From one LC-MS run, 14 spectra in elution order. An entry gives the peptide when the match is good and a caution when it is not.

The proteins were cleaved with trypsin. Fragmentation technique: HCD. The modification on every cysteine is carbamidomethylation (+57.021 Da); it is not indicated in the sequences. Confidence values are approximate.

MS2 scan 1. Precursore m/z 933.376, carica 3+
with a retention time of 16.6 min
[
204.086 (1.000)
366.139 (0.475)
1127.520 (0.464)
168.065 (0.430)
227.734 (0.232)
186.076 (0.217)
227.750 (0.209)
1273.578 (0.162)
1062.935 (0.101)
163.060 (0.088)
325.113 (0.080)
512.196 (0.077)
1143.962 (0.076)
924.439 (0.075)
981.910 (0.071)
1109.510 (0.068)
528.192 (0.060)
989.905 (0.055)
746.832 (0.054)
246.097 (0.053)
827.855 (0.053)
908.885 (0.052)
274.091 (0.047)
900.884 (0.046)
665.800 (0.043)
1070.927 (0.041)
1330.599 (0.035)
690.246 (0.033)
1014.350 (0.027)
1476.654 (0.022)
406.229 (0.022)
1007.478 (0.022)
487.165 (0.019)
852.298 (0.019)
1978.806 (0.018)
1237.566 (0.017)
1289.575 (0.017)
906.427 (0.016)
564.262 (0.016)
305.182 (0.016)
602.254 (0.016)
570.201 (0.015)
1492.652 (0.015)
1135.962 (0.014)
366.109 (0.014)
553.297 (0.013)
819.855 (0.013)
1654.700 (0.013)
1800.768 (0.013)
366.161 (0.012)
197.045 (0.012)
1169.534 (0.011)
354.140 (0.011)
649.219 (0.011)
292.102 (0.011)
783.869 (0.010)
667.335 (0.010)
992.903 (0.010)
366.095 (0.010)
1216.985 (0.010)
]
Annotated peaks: 305.18 is y3 +SAK, 406.23 is y4 +T, 553.30 is y5 +F, 667.34 is y6 +N, 354.14 is b3-H2O, 602.25 is b5-H2O, 168.07 is oxonium HexNAc-2H2O, 186.08 is oxonium HexNAc-H2O, 204.09 is oxonium HexNAc, 366.14 is oxonium HexHexNAc, 512.20 is oxonium HexHexNAcFuc, 528.19 is oxonium Hex2HexNAc, 564.26 is Y1^2+, 665.80 is Y2^2+, 746.83 is Y3^2+, 827.86 is Y4^2+, 908.89 is Y5^2+, 924.44 is Y0, 1127.52 is Y1, 1273.58 is Y1+Fuc, 1330.60 is Y2, 1476.65 is Y2+Fuc, 1492.65 is Y3, 1654.70 is Y4
Suggested sequence: EQNFTSAK carrying about 1874 Da of N-glycan of unsettled composition
Confidence in the match: 90%

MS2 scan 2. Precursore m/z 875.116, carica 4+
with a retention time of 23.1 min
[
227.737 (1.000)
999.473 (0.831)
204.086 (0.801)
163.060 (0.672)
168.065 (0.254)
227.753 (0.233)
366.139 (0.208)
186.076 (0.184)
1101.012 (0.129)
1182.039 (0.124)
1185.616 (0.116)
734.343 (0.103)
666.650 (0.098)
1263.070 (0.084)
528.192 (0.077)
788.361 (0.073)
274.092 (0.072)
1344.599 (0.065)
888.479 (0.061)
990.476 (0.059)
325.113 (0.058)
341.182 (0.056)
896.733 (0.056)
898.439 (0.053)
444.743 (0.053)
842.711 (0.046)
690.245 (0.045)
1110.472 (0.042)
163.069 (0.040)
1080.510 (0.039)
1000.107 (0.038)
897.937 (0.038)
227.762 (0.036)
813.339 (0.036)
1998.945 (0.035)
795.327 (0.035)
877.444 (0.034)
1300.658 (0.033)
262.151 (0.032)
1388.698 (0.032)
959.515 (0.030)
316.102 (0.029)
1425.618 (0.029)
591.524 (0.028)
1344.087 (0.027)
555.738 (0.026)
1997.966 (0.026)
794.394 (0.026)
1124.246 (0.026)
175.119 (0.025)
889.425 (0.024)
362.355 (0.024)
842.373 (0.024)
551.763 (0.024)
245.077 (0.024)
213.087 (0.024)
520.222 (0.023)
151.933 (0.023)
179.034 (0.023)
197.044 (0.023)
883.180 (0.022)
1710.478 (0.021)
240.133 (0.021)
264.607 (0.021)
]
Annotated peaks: 175.12 is y1 +R, 262.15 is y2 +S, 245.08 is b2 +ED, 813.34 is b7, 520.22 is b9^2+ +PE, 1110.47 is b10 +A, 555.74 is b10^2+, 795.33 is b7-H2O, 168.07 is oxonium HexNAc-2H2O, 186.08 is oxonium HexNAc-H2O, 204.09 is oxonium HexNAc, 366.14 is oxonium HexHexNAc, 528.19 is oxonium Hex2HexNAc, 591.52 is Y3^4+, 666.65 is Y1^3+, 734.34 is Y2^3+, 788.36 is Y3^3+, 897.94 is Y0^2+, 999.47 is Y1^2+, 1101.01 is Y2^2+, 1182.04 is Y3^2+, 1263.07 is Y4^2+, 1344.09 is Y5^2+, 213.09 is internal PD, 341.18 is internal PDK, 898.44 is Y0^2+ iso1, 1344.60 is Y5^2+ iso1
Suggested sequence: EDNPDKNPEAPLN[Glycan:HexNAc2Hex8]VSR
Confidence in the match: 90%
Calculated mass: 3496.4357 Da; Explained intensity: 52%; Backbone bonds with an ion: 6 of 15

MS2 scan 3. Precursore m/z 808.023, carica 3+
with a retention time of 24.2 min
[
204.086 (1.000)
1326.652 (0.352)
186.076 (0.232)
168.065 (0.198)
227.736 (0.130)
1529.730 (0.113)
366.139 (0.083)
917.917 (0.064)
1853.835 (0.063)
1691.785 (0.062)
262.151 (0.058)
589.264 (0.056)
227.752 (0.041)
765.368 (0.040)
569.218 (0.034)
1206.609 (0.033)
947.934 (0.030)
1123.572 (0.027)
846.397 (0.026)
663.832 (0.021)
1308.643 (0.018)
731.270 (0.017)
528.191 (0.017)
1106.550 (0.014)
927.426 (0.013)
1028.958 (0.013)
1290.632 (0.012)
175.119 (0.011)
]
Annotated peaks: 175.12 is y1 +R, 262.15 is y2 +S, 168.07 is oxonium HexNAc-2H2O, 186.08 is oxonium HexNAc-H2O, 204.09 is oxonium HexNAc, 366.14 is oxonium HexHexNAc, 528.19 is oxonium Hex2HexNAc, 663.83 is Y1^2+, 765.37 is Y2^2+, 846.40 is Y3^2+, 927.43 is Y4^2+, 1123.57 is Y0, 1326.65 is Y1, 1529.73 is Y2, 1691.79 is Y3, 1853.84 is Y4
Suggested sequence: LAYATIN[Glycan:HexNAc4Hex3]DSR
Confidence in the match: 90%
Calculated mass: 2421.0429 Da; Explained intensity: 83%; Backbone bonds with an ion: 2 of 9

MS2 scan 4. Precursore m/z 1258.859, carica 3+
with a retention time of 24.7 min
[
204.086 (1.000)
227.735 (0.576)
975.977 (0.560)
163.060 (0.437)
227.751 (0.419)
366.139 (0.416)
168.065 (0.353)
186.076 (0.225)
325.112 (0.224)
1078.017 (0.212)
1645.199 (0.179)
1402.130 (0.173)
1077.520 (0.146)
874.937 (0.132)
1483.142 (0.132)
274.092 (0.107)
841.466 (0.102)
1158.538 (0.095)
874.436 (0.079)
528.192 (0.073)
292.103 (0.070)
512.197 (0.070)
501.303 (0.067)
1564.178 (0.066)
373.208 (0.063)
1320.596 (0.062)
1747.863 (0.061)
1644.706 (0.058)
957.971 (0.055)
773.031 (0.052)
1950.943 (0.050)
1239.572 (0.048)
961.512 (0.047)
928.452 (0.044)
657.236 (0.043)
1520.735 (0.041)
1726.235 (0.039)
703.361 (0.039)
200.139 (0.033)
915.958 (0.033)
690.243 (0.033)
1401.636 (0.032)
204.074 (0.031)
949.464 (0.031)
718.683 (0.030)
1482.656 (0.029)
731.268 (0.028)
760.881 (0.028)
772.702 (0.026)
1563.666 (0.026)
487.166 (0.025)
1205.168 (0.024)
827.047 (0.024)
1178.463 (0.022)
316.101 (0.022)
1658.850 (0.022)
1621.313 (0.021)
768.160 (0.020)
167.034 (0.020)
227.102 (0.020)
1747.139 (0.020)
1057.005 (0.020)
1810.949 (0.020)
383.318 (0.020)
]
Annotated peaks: 373.21 is y3 +PEK, 501.30 is y4 +K, 1520.74 is y14, 760.88 is y14^2+, 703.36 is b7, 200.14 is a2, 168.07 is oxonium HexNAc-2H2O, 186.08 is oxonium HexNAc-H2O, 204.09 is oxonium HexNAc, 366.14 is oxonium HexHexNAc, 528.19 is oxonium Hex2HexNAc, 718.68 is Y2^3+, 772.70 is Y3^3+, 874.44 is Y0^2+, 975.98 is Y1^2+, 1077.52 is Y2^2+, 1158.54 is Y3^2+, 1239.57 is Y4^2+, 1320.60 is Y5^2+, 1747.86 is Y0, 1950.94 is Y1, 227.10 is internal PE, 773.03 is Y3^3+ iso1, 874.94 is Y0^2+ iso1, 1078.02 is Y2^2+ iso1
Suggested sequence: NLTSSSLNDISDKPEK plus an N-glycan near 2027 Da; its composition is open
Confidence in the match: 90%

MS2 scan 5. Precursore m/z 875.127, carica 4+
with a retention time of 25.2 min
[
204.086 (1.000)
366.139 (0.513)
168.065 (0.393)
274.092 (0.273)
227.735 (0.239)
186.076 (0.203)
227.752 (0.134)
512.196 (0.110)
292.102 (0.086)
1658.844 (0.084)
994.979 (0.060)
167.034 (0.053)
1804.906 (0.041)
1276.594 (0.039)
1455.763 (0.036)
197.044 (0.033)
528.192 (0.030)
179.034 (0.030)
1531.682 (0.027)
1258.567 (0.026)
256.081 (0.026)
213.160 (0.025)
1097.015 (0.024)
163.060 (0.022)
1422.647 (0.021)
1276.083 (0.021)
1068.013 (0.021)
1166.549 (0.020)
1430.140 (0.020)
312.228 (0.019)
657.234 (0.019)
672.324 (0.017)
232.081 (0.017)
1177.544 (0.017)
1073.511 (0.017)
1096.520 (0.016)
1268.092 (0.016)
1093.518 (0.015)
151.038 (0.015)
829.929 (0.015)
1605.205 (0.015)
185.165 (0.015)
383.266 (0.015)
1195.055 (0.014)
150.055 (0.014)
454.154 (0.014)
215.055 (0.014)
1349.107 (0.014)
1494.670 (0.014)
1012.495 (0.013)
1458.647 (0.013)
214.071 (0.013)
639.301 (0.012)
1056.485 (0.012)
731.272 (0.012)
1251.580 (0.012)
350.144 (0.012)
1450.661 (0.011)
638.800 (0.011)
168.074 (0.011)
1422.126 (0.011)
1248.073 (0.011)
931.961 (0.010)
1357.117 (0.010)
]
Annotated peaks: nothing assigned
Suggested sequence: unknown

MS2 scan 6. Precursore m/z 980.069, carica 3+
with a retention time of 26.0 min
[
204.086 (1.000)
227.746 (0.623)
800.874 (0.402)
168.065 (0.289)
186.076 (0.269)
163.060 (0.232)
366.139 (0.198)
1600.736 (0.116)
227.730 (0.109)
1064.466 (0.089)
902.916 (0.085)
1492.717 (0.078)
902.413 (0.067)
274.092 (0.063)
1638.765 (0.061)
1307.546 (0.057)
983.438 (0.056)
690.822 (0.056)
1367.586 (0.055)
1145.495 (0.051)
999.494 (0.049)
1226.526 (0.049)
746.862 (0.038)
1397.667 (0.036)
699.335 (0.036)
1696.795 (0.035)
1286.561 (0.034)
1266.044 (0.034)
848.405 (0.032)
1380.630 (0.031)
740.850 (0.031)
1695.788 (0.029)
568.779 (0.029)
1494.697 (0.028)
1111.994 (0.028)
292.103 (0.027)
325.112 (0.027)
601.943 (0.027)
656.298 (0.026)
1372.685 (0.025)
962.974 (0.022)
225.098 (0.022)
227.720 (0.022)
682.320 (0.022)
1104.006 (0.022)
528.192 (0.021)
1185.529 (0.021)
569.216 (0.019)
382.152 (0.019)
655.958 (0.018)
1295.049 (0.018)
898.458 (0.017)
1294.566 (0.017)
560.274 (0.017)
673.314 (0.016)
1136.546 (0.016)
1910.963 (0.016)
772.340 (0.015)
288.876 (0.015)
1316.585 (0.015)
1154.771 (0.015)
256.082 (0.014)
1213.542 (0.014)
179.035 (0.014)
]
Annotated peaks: 898.46 is y7, 999.49 is y8 +T, 1136.55 is y9 +H, 568.78 is y9^2+, 560.27 is y9-NH3^2+, 382.15 is b3-NH3, 168.07 is oxonium HexNAc-2H2O, 186.08 is oxonium HexNAc-H2O, 204.09 is oxonium HexNAc, 366.14 is oxonium HexHexNAc, 528.19 is oxonium Hex2HexNAc, 601.94 is Y2^3+, 655.96 is Y3^3+, 699.34 is Y0^2+, 800.87 is Y1^2+, 902.41 is Y2^2+, 983.44 is Y3^2+, 1064.47 is Y4^2+, 1145.50 is Y5^2+, 1397.67 is Y0, 1600.74 is Y1, 656.30 is Y3^3+ iso1, 902.92 is Y2^2+ iso1
Suggested sequence: FNHTCLTFTTR carrying about 1541 Da of N-glycan of unsettled composition
Confidence in the match: 90%

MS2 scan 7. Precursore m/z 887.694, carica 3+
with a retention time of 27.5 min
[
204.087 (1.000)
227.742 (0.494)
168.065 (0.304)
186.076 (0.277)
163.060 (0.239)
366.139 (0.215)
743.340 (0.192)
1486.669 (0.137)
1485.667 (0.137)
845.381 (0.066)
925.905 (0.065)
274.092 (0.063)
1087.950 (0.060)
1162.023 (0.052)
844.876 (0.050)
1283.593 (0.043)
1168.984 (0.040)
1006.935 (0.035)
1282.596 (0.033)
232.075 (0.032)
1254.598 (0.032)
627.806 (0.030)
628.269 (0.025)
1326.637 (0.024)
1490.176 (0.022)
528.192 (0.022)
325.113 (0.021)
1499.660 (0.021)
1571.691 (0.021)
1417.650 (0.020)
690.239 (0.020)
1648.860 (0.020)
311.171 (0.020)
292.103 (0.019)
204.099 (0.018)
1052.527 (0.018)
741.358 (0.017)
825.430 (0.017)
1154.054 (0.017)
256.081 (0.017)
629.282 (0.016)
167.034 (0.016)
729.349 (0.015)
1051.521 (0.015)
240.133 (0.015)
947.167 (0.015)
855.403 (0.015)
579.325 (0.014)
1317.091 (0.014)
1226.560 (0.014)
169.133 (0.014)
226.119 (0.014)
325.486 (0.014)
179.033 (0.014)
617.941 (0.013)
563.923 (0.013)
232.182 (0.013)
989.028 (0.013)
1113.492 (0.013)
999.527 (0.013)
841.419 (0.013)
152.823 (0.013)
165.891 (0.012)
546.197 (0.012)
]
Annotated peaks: 628.27 is y5, 741.36 is y6 +I, 855.40 is y7 +N, 1051.52 is y9 +PV, 232.08 is b2 +CA, 168.07 is oxonium HexNAc-2H2O, 186.08 is oxonium HexNAc-H2O, 204.09 is oxonium HexNAc, 366.14 is oxonium HexHexNAc, 528.19 is oxonium Hex2HexNAc, 743.34 is Y1^2+, 844.88 is Y2^2+, 925.91 is Y3^2+, 1006.94 is Y4^2+, 1087.95 is Y5^2+, 1282.60 is Y0, 1485.67 is Y1, 311.17 is internal PVN, 845.38 is Y2^2+ iso1, 1052.53 is y9 iso1, 1283.59 is Y0 iso1, 1486.67 is Y1 iso1
Suggested sequence: CAPVNISCYAK, glycosylated (about 1378 Da of glycan, composition uncertain)
Confidence in the match: 90%

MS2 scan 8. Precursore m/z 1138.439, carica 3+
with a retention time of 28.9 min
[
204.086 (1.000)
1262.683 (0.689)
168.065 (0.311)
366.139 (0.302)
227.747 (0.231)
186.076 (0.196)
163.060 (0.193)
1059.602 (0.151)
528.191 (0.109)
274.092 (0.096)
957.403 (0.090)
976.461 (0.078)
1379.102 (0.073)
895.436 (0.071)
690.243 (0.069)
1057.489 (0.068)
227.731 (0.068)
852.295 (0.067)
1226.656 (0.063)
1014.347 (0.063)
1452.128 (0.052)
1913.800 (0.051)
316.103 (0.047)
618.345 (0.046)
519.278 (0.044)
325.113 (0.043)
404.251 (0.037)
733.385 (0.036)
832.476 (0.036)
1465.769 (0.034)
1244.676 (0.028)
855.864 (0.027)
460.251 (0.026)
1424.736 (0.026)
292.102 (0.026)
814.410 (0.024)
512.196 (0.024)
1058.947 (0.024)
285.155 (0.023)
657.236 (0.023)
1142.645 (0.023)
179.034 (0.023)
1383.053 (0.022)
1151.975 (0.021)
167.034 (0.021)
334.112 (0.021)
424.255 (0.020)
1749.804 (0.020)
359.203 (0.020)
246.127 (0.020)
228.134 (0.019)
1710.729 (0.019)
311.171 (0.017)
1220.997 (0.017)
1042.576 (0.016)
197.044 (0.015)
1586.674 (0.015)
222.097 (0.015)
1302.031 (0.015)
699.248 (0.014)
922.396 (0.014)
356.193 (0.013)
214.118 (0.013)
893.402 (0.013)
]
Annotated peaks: 359.20 is y3 +PSR, 460.25 is y4 +T, 922.40 is y8, 246.13 is a2, 168.07 is oxonium HexNAc-2H2O, 186.08 is oxonium HexNAc-H2O, 204.09 is oxonium HexNAc, 366.14 is oxonium HexHexNAc, 528.19 is oxonium Hex2HexNAc, 855.86 is Y0^2+, 957.40 is Y1^2+, 1058.95 is Y2^2+, 1221.00 is Y4^2+, 1302.03 is Y5^2+, 1710.73 is Y0, 1913.80 is Y1, 356.19 is internal LANG
Suggested sequence: CLANGSWTDMDTPSR with an N-glycan of about 1703 Da, composition not settled
Confidence in the match: 90%

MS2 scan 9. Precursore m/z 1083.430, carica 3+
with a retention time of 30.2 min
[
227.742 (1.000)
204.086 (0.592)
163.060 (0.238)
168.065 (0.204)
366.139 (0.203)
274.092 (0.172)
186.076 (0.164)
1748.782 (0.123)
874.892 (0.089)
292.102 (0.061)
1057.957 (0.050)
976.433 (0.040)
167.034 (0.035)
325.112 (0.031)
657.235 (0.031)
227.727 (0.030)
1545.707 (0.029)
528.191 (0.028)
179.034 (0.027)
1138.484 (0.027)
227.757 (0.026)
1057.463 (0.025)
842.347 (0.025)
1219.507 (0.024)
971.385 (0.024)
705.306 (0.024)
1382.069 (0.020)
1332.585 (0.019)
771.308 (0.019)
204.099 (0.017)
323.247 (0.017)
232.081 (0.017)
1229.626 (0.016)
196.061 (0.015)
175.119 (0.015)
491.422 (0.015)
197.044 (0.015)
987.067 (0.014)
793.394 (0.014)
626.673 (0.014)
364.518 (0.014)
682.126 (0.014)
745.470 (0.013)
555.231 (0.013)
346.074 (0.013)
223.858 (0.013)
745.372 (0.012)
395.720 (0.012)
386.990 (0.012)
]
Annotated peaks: 175.12 is y1 +R, 555.23 is y4 +GCY, 771.31 is y6 +SE, 842.35 is y7 +A, 971.39 is y8 +E, 1332.59 is y11 +FTL, 168.07 is oxonium HexNAc-2H2O, 186.08 is oxonium HexNAc-H2O, 204.09 is oxonium HexNAc, 366.14 is oxonium HexHexNAc, 528.19 is oxonium Hex2HexNAc, 705.31 is Y3^3+, 874.89 is Y1^2+, 976.43 is Y2^2+, 1057.46 is Y3^2+, 1138.48 is Y4^2+, 1219.51 is Y5^2+, 1545.71 is Y0, 1748.78 is Y1, 1057.96 is Y3^2+ iso1
Suggested sequence: VNFTLEASEGCYR plus an N-glycan near 1703 Da; its composition is open
Confidence in the match: 90%

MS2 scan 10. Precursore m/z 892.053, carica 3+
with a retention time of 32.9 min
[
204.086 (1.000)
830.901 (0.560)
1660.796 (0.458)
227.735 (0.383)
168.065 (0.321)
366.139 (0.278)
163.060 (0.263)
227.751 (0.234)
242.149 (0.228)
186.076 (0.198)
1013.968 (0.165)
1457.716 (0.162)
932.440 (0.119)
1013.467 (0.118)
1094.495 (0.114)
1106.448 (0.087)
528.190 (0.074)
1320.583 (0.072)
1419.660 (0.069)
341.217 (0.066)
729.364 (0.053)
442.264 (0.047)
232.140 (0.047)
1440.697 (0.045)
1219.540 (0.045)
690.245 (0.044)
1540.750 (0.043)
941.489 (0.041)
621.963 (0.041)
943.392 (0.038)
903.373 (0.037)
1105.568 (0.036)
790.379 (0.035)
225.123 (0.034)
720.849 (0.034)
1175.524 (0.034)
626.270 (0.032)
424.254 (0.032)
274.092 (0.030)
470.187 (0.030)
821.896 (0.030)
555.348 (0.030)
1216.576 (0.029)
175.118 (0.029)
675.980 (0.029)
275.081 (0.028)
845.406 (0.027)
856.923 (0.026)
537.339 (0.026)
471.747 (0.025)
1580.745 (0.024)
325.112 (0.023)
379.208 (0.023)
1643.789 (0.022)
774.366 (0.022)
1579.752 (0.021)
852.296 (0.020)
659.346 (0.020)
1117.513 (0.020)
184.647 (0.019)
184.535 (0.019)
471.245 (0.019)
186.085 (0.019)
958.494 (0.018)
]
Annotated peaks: 175.12 is y1 +R, 232.14 is y2 +G, 379.21 is y3 +F, 626.27 is y5 +CS, 903.37 is y7 +YN, 1117.51 is y9 +TL, 1216.58 is y10 +V, 242.15 is b2 +LQ, 341.22 is b3 +V, 442.26 is b4 +T, 555.35 is b5 +L, 225.12 is b2-NH3, 424.25 is b4-H2O, 537.34 is b5-H2O, 168.07 is oxonium HexNAc-2H2O, 186.08 is oxonium HexNAc-H2O, 204.09 is oxonium HexNAc, 366.14 is oxonium HexHexNAc, 528.19 is oxonium Hex2HexNAc, 621.96 is Y2^3+, 675.98 is Y3^3+, 729.36 is Y0^2+, 830.90 is Y1^2+, 932.44 is Y2^2+, 1013.47 is Y3^2+, 1094.50 is Y4^2+, 1175.52 is Y5^2+, 1457.72 is Y0, 1660.80 is Y1, 275.08 is internal NC, 1013.97 is Y3^2+ iso1
Suggested sequence: LQVTLYNCSFGR with an N-glycan of about 1216 Da, composition not settled
Confidence in the match: 90%

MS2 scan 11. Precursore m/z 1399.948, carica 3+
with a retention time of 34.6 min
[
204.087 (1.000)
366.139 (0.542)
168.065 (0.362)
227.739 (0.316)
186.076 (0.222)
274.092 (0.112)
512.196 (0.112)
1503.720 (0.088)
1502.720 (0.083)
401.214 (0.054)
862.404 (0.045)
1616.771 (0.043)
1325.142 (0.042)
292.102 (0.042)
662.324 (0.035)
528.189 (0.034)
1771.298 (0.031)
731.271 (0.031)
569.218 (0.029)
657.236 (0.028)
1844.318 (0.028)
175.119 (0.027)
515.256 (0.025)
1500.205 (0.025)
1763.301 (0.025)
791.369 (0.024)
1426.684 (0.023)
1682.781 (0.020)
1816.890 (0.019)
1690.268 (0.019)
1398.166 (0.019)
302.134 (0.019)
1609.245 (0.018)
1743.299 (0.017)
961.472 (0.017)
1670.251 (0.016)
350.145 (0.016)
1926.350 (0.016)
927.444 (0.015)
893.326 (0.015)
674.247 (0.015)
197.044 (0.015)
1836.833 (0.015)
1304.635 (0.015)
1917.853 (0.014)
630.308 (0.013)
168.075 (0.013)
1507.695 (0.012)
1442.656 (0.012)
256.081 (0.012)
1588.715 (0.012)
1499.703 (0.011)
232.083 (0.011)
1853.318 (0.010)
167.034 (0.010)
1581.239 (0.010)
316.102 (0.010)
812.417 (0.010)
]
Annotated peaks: 175.12 is y1 +R, 401.21 is y3 +PE, 515.26 is y4 +N, 662.32 is y5 +F, 791.37 is y6 +E, 862.40 is y7 +A, 961.47 is y8 +V, 1502.72 is y13, 1616.77 is y14 +N, 1816.89 is y16 +SL, 302.13 is b3 +SDV, 630.31 is b6 +LNT, 812.42 is b8-H2O, 927.44 is b9-NH3, 168.07 is oxonium HexNAc-2H2O, 186.08 is oxonium HexNAc-H2O, 204.09 is oxonium HexNAc, 274.09 is oxonium NeuAc-H2O, 292.10 is oxonium NeuAc, 366.14 is oxonium HexHexNAc, 528.19 is oxonium Hex2HexNAc, 657.24 is oxonium HexHexNAcNeuAc, 1325.14 is Y1^2+, 1426.68 is Y2^2+, 1507.70 is Y3^2+, 1588.72 is Y4^2+, 1503.72 is y13 iso1
Suggested sequence: SDVLNTSLNPTSQQVAEFNPER, glycosylated (about 1752 Da of glycan, composition uncertain)
Confidence in the match: 90%

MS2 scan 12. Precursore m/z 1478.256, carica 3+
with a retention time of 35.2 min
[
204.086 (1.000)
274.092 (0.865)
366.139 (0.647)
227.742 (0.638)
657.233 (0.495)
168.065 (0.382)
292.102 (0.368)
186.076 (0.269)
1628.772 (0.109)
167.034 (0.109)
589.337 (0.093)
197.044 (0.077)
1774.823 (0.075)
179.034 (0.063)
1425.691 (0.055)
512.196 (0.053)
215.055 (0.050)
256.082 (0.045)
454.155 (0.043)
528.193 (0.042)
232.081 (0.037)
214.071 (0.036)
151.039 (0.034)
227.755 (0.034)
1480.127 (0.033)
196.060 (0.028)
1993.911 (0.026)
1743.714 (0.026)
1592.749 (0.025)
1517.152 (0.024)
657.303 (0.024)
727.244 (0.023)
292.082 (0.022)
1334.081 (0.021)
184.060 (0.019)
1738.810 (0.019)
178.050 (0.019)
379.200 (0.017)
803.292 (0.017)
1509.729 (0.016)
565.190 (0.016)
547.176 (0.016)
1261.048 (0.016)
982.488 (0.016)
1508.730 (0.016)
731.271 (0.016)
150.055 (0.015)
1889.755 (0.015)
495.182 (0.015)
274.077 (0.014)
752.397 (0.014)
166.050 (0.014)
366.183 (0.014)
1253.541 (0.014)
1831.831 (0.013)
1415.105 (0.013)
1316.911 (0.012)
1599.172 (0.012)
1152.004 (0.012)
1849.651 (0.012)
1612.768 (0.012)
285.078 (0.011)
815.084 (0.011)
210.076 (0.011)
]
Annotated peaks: 379.20 is y3 +TMK, 589.34 is y5 +PL, 752.40 is y6 +Y, 982.49 is y8 +ET, 168.07 is oxonium HexNAc-2H2O, 186.08 is oxonium HexNAc-H2O, 204.09 is oxonium HexNAc, 274.09 is oxonium NeuAc-H2O, 292.10 is oxonium NeuAc, 366.14 is oxonium HexHexNAc, 512.20 is oxonium HexHexNAcFuc, 528.19 is oxonium Hex2HexNAc, 657.23 is oxonium HexHexNAcNeuAc, 1425.69 is Y0, 1628.77 is Y1, 1774.82 is Y1+Fuc, 1831.83 is Y2, 1993.91 is Y3
Suggested sequence: N[Glycan:HexNAc5Hex6Fuc1NeuAc3]ESLETYPLTMK
Confidence in the match: 90%
Calculated mass: 4431.7437 Da; Explained intensity: 72%; Backbone bonds with an ion: 4 of 11

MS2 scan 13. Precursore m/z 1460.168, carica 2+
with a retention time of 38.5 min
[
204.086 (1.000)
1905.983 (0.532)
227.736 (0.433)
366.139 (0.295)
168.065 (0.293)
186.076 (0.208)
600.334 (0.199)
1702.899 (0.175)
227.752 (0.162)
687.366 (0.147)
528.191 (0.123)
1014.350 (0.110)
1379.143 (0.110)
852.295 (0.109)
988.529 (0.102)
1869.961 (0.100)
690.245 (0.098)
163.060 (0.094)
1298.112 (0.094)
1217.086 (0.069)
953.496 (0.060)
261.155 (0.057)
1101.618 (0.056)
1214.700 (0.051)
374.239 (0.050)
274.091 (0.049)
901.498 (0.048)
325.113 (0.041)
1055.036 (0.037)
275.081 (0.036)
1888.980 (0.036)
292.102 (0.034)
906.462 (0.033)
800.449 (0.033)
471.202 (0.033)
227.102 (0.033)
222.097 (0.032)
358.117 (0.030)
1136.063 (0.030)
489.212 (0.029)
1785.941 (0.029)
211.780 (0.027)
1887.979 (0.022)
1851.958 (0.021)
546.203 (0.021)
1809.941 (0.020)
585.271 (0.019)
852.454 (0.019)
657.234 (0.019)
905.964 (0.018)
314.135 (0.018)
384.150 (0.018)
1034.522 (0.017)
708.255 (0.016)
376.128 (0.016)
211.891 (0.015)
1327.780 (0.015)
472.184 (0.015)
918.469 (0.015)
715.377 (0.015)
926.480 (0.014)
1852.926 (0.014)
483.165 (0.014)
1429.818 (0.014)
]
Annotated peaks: 261.16 is y3 +GGK, 374.24 is y4 +L, 600.33 is y6 +PE, 687.37 is y7 +S, 800.45 is y8 +L, 901.50 is y9 +T, 988.53 is y10 +S, 1101.62 is y11 +L, 1214.70 is y12 +L, 1327.78 is y13 +L, 275.08 is b2 +NC, 376.13 is b3 +T, 489.21 is b4 +L, 715.38 is b6 +LL, 358.12 is b3-H2O, 471.20 is b4-H2O, 472.18 is b4-NH3, 585.27 is b5-NH3, 168.07 is oxonium HexNAc-2H2O, 186.08 is oxonium HexNAc-H2O, 204.09 is oxonium HexNAc, 366.14 is oxonium HexHexNAc, 528.19 is oxonium Hex2HexNAc, 953.50 is Y1^2+, 1055.04 is Y2^2+, 1136.06 is Y3^2+, 1217.09 is Y4^2+, 1298.11 is Y5^2+, 1702.90 is Y0, 1905.98 is Y1, 227.10 is internal PE, 314.14 is internal SPE
Suggested sequence: NCTLLLSTLSPELGGK, glycosylated (about 1216 Da of glycan, composition uncertain)
Confidence in the match: 90%

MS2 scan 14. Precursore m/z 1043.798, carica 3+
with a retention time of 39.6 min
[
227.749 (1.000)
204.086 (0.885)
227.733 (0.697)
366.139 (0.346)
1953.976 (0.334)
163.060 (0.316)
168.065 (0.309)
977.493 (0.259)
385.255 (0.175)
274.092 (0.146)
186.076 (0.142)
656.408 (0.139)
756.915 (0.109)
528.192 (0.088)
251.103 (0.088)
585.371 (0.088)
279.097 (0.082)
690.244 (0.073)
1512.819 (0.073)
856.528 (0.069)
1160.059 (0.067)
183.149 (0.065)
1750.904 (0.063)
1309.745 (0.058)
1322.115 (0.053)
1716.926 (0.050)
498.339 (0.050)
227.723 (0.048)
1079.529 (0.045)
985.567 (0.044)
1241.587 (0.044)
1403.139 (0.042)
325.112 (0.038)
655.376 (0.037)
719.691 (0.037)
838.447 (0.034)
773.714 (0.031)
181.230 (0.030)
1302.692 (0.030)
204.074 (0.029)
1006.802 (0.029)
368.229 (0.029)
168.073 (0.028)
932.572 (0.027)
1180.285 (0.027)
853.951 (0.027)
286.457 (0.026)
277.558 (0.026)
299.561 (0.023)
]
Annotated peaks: 385.26 is y3 +PLR, 498.34 is y4 +L, 585.37 is y5 +S, 656.41 is y6 +A, 856.53 is y8 +SL, 985.57 is y9 +E, 1309.75 is y12 +PIN, 655.38 is y12^2+, 279.10 is b2 +DY, 368.23 is y3-NH3, 251.10 is a2, 168.07 is oxonium HexNAc-2H2O, 186.08 is oxonium HexNAc-H2O, 204.09 is oxonium HexNAc, 366.14 is oxonium HexHexNAc, 528.19 is oxonium Hex2HexNAc, 719.69 is Y2^3+, 773.71 is Y3^3+, 977.49 is Y1^2+, 1160.06 is Y3^2+, 1322.12 is Y5^2+, 1750.90 is Y0, 1953.98 is Y1
Suggested sequence: DYYPIN[Glycan:HexNAc2Hex6]ESLASLPLR
Confidence in the match: 90%
Calculated mass: 3128.3694 Da; Explained intensity: 53%; Backbone bonds with an ion: 8 of 14